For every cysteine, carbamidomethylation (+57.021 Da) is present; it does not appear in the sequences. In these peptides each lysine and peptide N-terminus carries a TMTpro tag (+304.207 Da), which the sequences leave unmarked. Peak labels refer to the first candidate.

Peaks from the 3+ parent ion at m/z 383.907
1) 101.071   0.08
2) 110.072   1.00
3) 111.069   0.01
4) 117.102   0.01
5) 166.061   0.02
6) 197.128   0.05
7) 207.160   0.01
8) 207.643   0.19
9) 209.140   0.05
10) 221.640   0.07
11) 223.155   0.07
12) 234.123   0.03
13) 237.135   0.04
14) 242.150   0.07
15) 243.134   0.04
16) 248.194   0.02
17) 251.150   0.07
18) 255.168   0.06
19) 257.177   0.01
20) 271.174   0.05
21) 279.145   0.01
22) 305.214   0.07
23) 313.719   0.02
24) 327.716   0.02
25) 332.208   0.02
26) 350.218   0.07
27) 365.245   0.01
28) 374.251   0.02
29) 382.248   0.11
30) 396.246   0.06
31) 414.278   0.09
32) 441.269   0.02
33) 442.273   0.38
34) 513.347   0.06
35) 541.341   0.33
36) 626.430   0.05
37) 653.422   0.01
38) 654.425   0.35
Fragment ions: b1 at 442.273 | b1 2+ at 221.640 | b2 at 541.341 | b2 2+ at 271.174 | b3 at 654.425 | b3 2+ at 327.716 | b4 2+ at 396.246 | y2-H2O at 242.150 | y2-NH3 at 243.134 | a1 at 414.278 | a2 at 513.347 | a3 at 626.430 | int HV-CO at 209.140 | int LH-CO at 223.155 | int HV at 237.135 | int LH at 251.150 | int VLH at 350.218 | immonium Q at 101.071 | immonium H at 110.072 | cleaved tag at 305.214
Possible sequences:
1. HVLHVQL [40%]

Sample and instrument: This sample is of Homo sapiens origin. Experimental condition: strain: PC3; fraction: 12. The sample was digested using trypsin. Fragmentation was carried out by HCD, with Q Exactive as the instrument.